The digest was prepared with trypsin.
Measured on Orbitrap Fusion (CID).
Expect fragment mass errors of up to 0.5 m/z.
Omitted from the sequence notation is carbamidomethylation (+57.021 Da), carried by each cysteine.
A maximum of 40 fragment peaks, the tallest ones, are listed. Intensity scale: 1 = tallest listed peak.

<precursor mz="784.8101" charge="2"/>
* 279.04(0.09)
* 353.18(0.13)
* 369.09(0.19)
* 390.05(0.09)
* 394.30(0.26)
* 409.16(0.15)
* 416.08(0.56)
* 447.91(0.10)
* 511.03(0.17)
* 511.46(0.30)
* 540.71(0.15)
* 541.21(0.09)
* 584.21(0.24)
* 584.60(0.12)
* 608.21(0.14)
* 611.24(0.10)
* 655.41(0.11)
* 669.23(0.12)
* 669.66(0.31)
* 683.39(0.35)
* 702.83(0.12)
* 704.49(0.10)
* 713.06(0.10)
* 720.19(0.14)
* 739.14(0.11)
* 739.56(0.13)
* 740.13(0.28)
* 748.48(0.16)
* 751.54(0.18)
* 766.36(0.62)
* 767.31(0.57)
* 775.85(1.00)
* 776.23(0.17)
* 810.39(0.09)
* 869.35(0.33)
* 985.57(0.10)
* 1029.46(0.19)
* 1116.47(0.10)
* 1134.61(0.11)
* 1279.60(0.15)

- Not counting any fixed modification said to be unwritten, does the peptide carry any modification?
  None.

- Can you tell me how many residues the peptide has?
  The peptide has 13 residues.

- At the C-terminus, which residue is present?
  Arginine (R).

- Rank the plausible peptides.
  ECYSCGEVGHQSR
Reliability: 0.99
Alternative assignments: none found

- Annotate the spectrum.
  - p-H2O²⁺, 775.85
- y6, 683.39
- y8, 869.35
- y5, 584.21
- y9, 1029.46
- y11, 1279.60
- b6-H2O, 739.14
- y10, 1116.47

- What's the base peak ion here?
  The identity of the m/z 775.85 peak is p-H2O²⁺: the whole peptide after loss of water.